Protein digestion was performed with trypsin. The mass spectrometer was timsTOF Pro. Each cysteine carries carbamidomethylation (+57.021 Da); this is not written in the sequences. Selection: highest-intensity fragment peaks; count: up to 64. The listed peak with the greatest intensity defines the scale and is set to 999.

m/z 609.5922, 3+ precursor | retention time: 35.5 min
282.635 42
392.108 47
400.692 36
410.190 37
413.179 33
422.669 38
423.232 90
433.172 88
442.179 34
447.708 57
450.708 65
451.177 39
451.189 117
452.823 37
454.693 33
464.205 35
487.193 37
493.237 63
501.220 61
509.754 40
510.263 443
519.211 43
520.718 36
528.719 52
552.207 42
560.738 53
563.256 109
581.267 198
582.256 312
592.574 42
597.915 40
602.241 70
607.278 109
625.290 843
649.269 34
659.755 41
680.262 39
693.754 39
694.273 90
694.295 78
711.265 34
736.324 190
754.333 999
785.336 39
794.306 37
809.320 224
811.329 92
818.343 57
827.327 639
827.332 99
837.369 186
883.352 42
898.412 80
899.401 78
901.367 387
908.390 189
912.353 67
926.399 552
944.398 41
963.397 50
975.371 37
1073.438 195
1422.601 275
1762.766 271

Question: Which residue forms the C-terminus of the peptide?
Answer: It is arginine (R).

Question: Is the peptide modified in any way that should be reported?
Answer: Yes, the following: oxidation on M9.

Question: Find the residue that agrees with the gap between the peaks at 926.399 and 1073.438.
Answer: The observed gap, 147.039, agrees with the residue mass of methionine (M) with oxidation, 147.035.

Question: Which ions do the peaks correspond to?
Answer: y3+ at 423.232; y4+ at 510.263; y5+ at 625.290; y6+ at 754.333; y7+ at 901.367; y7++ at 451.189; y13++ at 785.336; b5+ at 581.267; b7+ at 827.332; b8+ at 926.399; b9+ at 1073.438; y4-NH3+ at 493.237; y5-H2O+ at 607.278; y6-H2O+ at 736.324; y7-CH4SO+ at 837.369; y7-H2O+ at 883.352; y7-H2O++ at 442.179; b5-H2O+ at 563.256; b6-H2O+ at 694.295; b7-H2O+ at 809.320; b8-H2O+ at 908.390; b8-H2O++ at 454.693; M[Oxidation]ED internal at 392.108; DSFT internal at 451.177

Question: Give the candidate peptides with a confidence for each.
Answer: EQSHVMDVM[Oxidation]EDSFTR (0.99)